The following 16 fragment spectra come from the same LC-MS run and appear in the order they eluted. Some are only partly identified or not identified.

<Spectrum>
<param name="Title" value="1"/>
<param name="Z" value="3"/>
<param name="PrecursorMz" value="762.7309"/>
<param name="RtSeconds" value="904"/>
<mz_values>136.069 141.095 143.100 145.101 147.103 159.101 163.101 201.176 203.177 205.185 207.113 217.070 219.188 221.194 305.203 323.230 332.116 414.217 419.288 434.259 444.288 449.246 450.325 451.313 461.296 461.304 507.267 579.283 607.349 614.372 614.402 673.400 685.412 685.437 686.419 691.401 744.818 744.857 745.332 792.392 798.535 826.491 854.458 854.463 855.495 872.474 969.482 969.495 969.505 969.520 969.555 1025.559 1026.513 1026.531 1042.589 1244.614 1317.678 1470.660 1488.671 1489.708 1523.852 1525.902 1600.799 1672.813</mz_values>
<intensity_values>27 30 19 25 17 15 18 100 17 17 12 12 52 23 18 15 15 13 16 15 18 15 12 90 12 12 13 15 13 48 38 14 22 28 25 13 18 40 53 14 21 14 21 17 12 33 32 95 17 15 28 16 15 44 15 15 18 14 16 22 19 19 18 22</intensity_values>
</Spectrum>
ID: [iTRAQ8plex]-RYTEN[Deamidated]GMSEDLAYK[iTRAQ8plex]
Confidence: 99%
Monoisotopic mass: 2285.1459 Da
Precursor mass error: +10.9 ppm
Intensity explained: 26%
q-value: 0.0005
Fragment annotation:
y1	451.313
y2	614.372
y3	685.412
y6	1042.589
y9	1317.678
b4	854.463
b5	969.495
b6	1026.513
b7 2+	579.283
b10	1488.671
y6-NH3	1025.559
b2-NH3	607.349
b10-H2O	1470.660

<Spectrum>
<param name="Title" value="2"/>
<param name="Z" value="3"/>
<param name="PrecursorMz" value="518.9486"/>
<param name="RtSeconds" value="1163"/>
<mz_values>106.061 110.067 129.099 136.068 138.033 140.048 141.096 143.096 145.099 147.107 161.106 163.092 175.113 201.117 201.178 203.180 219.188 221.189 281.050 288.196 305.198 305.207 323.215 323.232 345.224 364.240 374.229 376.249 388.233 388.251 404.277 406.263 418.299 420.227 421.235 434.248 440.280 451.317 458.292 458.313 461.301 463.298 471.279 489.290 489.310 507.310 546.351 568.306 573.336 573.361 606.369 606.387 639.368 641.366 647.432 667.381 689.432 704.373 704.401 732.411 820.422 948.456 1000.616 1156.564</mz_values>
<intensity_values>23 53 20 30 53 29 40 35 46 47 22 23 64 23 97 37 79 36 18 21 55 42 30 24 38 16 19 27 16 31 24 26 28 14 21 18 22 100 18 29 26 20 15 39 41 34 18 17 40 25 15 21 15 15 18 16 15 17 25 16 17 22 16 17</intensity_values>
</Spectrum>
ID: [iTRAQ8plex]-TTVEDMDLAVR picked at isotope +1
Confidence: 45%
Runners-up: [iTRAQ8plex]-TTVEDMDIAVR picked at isotope +1 45%
These differ only by I and L, which have the same mass.
Fragment annotation (best match):
y3	345.224
y4	458.313
y5	573.336
y6	704.373
y8	948.456
b1	406.263
b2	507.310
b3	606.369
b2-H2O	489.290

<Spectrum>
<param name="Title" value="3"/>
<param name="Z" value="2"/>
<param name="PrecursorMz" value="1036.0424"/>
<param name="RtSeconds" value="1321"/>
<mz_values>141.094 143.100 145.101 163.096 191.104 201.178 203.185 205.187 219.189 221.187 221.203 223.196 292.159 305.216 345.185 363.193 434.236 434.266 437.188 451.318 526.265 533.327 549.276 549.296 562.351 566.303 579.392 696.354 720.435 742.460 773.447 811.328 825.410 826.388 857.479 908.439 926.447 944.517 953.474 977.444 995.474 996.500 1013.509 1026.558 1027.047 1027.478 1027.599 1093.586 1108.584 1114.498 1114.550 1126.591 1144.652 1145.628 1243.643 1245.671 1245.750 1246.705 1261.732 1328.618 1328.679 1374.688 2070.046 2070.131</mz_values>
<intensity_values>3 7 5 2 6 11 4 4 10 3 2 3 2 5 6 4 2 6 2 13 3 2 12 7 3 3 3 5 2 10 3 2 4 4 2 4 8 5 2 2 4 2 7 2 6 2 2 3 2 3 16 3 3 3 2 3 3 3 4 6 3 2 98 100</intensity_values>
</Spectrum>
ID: [iTRAQ8plex]-EDFETSLSDYQK[iTRAQ8plex] picked at isotope +1
Confidence: 90%
Monoisotopic mass: 2069.0414 Da
Intensity explained: 18%
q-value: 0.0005
Fragment annotation:
y1	451.318
y4	857.479
y5	944.517
y8	1245.671
y9	1374.688
b1	434.266
b2	549.276
b3	696.354
b4	825.410
b5	926.447
b9	1328.618
y2-NH3	562.351
y7-H2O	1126.591
b5-H2O	908.439
b6-H2O	995.474
tag ion	305.216

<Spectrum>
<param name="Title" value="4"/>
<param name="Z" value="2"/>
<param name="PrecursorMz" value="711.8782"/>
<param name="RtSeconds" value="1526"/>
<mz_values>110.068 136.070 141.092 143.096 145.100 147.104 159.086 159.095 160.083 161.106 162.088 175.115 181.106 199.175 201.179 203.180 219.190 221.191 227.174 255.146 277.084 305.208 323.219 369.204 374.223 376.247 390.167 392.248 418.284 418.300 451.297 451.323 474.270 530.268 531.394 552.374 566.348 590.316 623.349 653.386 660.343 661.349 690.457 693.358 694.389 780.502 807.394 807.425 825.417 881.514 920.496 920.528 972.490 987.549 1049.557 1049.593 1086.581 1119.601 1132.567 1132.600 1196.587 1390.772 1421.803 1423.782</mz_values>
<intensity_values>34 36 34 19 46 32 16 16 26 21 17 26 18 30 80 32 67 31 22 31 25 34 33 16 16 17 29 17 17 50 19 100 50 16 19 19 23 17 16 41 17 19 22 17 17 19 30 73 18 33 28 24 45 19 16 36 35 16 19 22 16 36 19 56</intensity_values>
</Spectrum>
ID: IIM[Oxidation]ELFADTTPR
Confidence: 80%
Fragment annotation:
y4	474.270
y6	660.343
y7	807.394
y8	920.496
y10	1196.587
b2	227.174
y2-NH3	255.146
y10-CH4SO	1132.567

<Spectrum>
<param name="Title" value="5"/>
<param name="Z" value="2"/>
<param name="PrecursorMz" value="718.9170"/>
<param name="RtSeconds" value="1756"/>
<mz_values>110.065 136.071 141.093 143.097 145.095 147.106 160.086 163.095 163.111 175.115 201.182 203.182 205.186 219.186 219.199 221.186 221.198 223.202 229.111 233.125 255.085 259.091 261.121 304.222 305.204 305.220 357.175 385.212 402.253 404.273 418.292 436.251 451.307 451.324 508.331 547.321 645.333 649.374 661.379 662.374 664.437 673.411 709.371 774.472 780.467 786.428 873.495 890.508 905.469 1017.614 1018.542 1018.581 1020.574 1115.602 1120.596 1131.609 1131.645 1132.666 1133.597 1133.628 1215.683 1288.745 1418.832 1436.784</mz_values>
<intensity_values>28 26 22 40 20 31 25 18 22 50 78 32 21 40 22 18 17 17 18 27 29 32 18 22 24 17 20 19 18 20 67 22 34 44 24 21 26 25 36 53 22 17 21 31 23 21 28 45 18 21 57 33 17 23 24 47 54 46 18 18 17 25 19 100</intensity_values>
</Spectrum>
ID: [iTRAQ8plex]-LENLPYLNR picked at isotope +1
Confidence: 95%
Monoisotopic mass: 1434.8138 Da
Intensity explained: 16%
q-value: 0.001
Fragment annotation:
y3	402.253
y5	662.374
y8	1018.542
b1	418.292
b3	661.379
b4	774.472
y3-NH3	385.212
y5-NH3	645.333

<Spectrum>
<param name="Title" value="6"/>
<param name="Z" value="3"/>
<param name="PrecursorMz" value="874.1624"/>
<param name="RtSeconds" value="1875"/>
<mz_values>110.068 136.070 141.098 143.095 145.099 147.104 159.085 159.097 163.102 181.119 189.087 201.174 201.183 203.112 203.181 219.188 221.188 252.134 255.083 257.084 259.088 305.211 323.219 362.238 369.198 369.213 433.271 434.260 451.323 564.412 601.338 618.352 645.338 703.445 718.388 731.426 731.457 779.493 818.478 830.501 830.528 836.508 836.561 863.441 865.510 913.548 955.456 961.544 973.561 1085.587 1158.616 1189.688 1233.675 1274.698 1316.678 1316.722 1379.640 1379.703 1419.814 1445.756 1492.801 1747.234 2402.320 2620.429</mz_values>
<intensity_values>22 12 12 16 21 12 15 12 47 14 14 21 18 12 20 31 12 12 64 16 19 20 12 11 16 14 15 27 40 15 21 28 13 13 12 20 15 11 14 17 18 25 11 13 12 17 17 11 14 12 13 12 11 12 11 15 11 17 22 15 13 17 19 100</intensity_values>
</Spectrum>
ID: [iTRAQ8plex]-GAGQIVTWVSDPMHGNTIK[iTRAQ8plex] picked at isotope +1
Confidence: 99%
Monoisotopic mass: 2618.4100 Da
Intensity explained: 24%
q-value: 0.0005
From protein: Phospho-2-dehydro-3-deoxyheptonate aldolase (Ahy_A10g050833, A0A445BAL3)
Fragment annotation:
y1	451.323
y2	564.412
y4	779.493
y5	836.508
y6	973.561
y8 2+	601.338
y9	1316.678
b1	362.238
b2	433.271
b4	618.352
b5	731.426
b6	830.501
y17-NH3 2+	1085.587
b7-H2O	913.548
a5	703.445
tag ion	305.211

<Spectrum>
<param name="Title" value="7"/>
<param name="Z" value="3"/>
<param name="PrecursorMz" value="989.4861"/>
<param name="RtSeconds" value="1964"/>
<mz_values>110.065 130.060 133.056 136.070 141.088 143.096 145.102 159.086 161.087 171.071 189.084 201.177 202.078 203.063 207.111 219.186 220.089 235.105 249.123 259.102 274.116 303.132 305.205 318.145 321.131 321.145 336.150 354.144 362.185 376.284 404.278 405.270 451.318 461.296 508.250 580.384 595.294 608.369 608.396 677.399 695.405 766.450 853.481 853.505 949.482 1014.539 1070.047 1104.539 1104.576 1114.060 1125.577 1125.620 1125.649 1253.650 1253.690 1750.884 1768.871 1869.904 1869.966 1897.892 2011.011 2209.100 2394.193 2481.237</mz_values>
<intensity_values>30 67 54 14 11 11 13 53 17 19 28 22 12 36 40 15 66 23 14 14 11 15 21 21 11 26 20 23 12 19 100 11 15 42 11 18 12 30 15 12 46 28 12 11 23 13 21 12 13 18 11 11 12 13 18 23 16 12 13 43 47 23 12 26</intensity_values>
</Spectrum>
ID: [iTRAQ8plex]-VGFSASSGQQYQSHELQSWSFTSN
Confidence: 99%
Monoisotopic mass: 2965.3785 Da
Precursor mass error: +19.5 ppm
Intensity explained: 43%
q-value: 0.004
From protein: Legume lectin domain-containing protein (Ahy_A09g041438, A0A445BCR7)
Fragment annotation:
y2	220.089
y3	321.145
b1	404.278
b2	461.296
b3	608.369
b4	695.405
b5	766.450
b6	853.481
b9	1125.577
b10	1253.650
b14	1768.871
b15	1897.892
b16	2011.011
y2-NH3	203.063
y3-H2O	303.132
b4-H2O	677.399
b18-H2O 2+	1104.539
a1	376.284
a3	580.384
a15	1869.904
int. SHE	354.144
int. HELQ	508.250

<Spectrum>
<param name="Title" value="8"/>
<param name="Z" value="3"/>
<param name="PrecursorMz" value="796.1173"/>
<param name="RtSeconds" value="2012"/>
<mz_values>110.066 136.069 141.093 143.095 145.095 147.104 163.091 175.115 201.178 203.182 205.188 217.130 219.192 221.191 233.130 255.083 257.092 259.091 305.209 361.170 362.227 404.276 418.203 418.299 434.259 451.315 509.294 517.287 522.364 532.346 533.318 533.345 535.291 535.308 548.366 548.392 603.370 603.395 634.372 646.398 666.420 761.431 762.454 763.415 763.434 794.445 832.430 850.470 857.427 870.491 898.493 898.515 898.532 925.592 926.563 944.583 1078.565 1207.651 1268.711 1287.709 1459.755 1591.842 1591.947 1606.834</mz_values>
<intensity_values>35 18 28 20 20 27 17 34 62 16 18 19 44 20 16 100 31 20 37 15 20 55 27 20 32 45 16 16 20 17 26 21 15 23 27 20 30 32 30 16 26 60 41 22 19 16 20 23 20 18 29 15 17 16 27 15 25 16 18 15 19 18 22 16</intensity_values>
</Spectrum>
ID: [iTRAQ8plex]-VELDHPGPFYFISGAK[iTRAQ8plex] picked at isotope +1
Confidence: 99%
Monoisotopic mass: 2384.2990 Da
Intensity explained: 23%
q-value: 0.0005
Fragment annotation:
y1	451.315
y2	522.364
y4	666.420
y6	926.563
b1	404.276
b2	533.318
b3	646.398
b4	761.431
b5	898.493
b10	1459.755
b11	1606.834
y5-NH3	762.454

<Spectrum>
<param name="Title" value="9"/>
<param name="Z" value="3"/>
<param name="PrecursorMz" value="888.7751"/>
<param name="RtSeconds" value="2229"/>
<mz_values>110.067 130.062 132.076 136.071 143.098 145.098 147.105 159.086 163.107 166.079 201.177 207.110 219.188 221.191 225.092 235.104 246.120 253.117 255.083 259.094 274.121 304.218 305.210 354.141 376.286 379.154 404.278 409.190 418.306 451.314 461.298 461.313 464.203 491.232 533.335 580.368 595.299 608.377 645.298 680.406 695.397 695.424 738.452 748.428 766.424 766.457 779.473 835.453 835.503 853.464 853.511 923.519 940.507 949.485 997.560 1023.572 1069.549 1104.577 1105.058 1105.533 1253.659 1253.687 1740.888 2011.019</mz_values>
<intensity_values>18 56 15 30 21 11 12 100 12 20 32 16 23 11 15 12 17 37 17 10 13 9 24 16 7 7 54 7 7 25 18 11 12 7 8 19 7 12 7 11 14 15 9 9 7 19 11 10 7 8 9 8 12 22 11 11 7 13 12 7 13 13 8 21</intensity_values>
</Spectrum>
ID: [iTRAQ8plex]-VGFSASSGQQYQSHELQSWSF
Confidence: 90%
Monoisotopic mass: 2663.2559 Da
Precursor mass error: +17.8 ppm
Intensity explained: 27%
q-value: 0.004
From protein: Legume lectin domain-containing protein (Ahy_A09g041438, A0A445BCR7)
Fragment annotation:
y2	253.117
b1	404.278
b2	461.298
b3	608.377
b4	695.397
b6	853.464
b7	940.507
b10	1253.659
b16	2011.019
y2-H2O	235.104
b5-H2O	748.428
b6-H2O	835.453
a1	376.286
a3	580.368
int. SHE	354.141
tag ion	305.210

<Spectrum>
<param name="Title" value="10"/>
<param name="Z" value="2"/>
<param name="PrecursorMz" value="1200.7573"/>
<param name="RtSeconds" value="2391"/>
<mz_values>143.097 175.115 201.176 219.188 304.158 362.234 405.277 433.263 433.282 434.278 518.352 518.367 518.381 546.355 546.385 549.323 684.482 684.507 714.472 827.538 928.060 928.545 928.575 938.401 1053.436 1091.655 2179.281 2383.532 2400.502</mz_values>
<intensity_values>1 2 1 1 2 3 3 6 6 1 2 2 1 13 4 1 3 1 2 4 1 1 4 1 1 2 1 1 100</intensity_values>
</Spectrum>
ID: [iTRAQ8plex]-GAIPALPK[iTRAQ8plex]DEDVLALIR picked at isotope +1
Confidence: 90%
Monoisotopic mass: 2398.4409 Da
Intensity explained: 20%
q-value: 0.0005
Fragment annotation:
y6	684.482
y8	928.545
b1	362.234
b2	433.263
b3	546.355
b6	827.538
a2	405.277
a3	518.367

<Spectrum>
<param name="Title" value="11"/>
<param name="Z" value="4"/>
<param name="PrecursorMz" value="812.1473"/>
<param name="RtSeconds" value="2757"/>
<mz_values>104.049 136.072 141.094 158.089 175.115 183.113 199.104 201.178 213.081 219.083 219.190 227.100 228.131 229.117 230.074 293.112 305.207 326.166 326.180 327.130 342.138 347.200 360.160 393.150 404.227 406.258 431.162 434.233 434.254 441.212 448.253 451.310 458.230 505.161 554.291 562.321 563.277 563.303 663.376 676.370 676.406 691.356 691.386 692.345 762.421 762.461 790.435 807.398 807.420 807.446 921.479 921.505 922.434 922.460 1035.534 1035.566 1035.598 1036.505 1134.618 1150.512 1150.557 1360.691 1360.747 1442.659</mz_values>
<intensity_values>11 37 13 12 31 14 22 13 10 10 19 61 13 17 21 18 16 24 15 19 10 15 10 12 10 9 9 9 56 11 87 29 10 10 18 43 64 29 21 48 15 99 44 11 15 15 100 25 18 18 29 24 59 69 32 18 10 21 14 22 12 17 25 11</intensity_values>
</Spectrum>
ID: [iTRAQ8plex]-EQEVMN[Deamidated]NYEVQTDPEVLDMLDTATR
Confidence: 90%
Runners-up: [iTRAQ8plex]-EQEVMNN[Deamidated]YEVQTDPEVLDMLDTATR 5%
The peaks do not settle the modification site.
Monoisotopic mass: 3244.5058 Da
Precursor mass error: +16.7 ppm
Intensity explained: 49%
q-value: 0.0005
Fragment annotation (best match):
y3	347.200
y4	448.253
y5	563.277
y6	676.370
y7	807.398
y8	922.434
y9	1035.534
y12	1360.691
b1	434.254
b2	562.321
b3	691.356
b4	790.435
b5	921.479
b6	1036.505
b7	1150.557
b9	1442.659
y1-NH3	158.089
a1	406.258
a3	663.376
int. EVM	360.160
int. EVQT	458.230
int. PEVLD	554.291

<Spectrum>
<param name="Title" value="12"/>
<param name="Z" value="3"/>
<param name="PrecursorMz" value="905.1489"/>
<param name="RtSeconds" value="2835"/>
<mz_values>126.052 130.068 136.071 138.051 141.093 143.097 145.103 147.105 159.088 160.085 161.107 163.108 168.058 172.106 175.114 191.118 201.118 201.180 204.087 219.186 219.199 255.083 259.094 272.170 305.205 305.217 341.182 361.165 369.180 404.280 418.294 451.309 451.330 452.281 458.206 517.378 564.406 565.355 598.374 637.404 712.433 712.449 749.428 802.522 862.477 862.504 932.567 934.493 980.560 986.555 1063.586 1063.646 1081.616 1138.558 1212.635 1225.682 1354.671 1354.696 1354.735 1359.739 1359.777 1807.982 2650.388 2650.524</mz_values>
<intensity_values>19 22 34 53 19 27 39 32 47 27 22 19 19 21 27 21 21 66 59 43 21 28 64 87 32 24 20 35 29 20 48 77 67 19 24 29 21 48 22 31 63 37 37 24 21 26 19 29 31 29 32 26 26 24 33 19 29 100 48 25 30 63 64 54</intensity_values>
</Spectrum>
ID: [iTRAQ8plex]-FLFPGGGTMFPN[Deamidated]GVGEYADK[iTRAQ8plex]
Confidence: 70%
Runners-up: [iTRAQ8plex]-FLFPGGGTMFPNGVGEYADK[iTRAQ8plex] picked at isotope +1 5%
Either deamidation, or the instrument picked a heavier isotope.
Fragment annotation (best match):
y10	1354.671
b1	452.281
b2	565.355
b3	712.433
b7	980.560
b8	1081.616
b9	1212.635
b8-H2O	1063.586

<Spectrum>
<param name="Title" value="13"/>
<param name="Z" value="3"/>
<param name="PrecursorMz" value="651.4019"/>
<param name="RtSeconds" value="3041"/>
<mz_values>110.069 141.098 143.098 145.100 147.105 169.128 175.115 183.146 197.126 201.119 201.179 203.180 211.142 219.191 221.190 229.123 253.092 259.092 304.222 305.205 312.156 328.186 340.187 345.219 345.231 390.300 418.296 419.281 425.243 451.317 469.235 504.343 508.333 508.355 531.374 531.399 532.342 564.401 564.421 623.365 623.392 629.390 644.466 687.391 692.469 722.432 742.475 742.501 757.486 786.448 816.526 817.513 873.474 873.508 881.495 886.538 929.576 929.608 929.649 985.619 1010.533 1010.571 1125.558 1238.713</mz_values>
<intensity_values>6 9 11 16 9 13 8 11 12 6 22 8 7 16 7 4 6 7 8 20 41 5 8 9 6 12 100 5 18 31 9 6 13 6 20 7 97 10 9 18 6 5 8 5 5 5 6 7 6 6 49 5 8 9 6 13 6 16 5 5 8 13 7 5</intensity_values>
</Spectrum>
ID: [iTRAQ8plex]-LILGDIITSVN[Deamidated]GK[iTRAQ8plex]
Confidence: 99%
Monoisotopic mass: 1951.1815 Da
Precursor mass error: +1.2 ppm
Intensity explained: 32%
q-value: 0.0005
Fragment annotation:
y1	451.317
y2	508.333
y3	623.365
y4	722.432
b1	418.296
b2	531.374
b3	644.466
b5	816.526
b6	929.608
a1	390.300

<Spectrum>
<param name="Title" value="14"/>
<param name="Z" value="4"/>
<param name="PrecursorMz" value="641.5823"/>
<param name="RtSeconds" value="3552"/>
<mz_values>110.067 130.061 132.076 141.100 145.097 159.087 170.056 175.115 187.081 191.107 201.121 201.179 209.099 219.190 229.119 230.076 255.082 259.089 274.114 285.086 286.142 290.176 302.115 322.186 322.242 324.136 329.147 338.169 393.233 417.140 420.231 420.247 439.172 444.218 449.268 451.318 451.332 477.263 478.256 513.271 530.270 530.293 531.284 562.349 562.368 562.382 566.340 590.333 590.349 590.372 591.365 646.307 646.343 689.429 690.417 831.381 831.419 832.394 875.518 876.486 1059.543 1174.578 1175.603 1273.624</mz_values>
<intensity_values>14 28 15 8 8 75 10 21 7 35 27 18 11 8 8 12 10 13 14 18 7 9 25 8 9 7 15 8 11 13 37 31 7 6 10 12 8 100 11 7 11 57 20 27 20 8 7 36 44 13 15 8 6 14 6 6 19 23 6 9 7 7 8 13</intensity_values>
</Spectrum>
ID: [iTRAQ8plex]-DGIVADWDIVDNIWDHAFR picked at isotope +2
Confidence: 45%
Runners-up: [iTRAQ8plex]-DGIVADWDIVDN[Deamidated]IWDHAFR picked at isotope +1 20%
Either deamidation, or the instrument picked a heavier isotope.
Fragment annotation (best match):
y2	322.186
y3	393.233
y4	530.293
y6	831.381
b1	420.247
b2	477.263
b3	590.349
b4	689.429
a2	449.268
a3	562.349
int. VAD	286.142
int. VDN	329.147
int. DWD	417.140
int. WDH	439.172

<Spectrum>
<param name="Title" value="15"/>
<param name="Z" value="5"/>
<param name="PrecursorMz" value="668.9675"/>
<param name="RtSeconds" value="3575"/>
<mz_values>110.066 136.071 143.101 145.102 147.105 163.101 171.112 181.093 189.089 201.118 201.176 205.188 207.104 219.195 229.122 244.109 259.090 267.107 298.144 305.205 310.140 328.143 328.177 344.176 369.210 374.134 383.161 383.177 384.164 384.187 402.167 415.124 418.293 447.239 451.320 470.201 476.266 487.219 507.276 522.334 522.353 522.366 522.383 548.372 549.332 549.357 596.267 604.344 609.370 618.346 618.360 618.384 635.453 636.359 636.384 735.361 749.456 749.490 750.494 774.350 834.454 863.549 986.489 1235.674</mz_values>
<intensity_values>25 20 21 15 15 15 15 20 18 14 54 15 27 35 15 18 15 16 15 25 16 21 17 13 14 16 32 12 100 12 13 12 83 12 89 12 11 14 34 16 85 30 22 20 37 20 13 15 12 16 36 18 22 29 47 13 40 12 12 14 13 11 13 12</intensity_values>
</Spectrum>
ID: [iTRAQ8plex]-IMSLIDSGNIEPTELLADMDNQIAK[iTRAQ8plex] picked at isotope +1
Confidence: 65%
Runners-up: [iTRAQ8plex]-IMSLIDSGNIEPTELLADMDN[Deamidated]QIAK[iTRAQ8plex] 20%
Either deamidation, or the instrument picked a heavier isotope.
Fragment annotation (best match):
y1	451.320
y2	522.353
b1	418.293
b2	549.332
b3	636.359
b4	749.456
b9	1235.674
b3-H2O	618.360

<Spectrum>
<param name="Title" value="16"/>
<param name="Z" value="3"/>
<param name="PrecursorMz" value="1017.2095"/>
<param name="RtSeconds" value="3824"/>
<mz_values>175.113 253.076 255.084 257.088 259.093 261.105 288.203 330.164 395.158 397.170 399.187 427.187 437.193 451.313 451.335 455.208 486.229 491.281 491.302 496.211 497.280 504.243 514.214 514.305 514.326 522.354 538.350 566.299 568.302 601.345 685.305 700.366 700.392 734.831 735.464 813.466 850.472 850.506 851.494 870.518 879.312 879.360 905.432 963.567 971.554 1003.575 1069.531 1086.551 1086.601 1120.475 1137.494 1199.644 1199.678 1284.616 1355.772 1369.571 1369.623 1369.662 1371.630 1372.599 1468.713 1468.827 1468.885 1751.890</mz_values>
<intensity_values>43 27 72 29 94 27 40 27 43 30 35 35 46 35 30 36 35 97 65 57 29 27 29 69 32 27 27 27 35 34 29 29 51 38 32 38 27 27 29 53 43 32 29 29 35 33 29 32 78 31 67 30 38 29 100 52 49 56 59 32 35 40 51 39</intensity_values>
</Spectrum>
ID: [iTRAQ8plex]-WPDSDYADDVIIGVLDTGIWPELR
Confidence: 90%
Monoisotopic mass: 3048.5387 Da
Precursor mass error: +22.3 ppm
Intensity explained: 18%
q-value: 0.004
Fragment annotation:
y2	288.203
y4	514.305
y5	700.366
y6	813.466
y9	1086.551
y10	1199.644
y13	1468.827
b1	491.302
b5	905.432
b9	1369.571
y4-NH3	497.280
y9-NH3	1069.531

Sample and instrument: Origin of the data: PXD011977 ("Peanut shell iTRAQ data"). The origin of the sample is Arachis hypogaea. Experimental condition: run type: fraction series; material: shell; extract: high-pH reversed-phase peptide fraction; itraq channels: mixed treatment conditions. Protein digestion was performed with trypsin. The instrument in this experiment was TripleTOF 5600.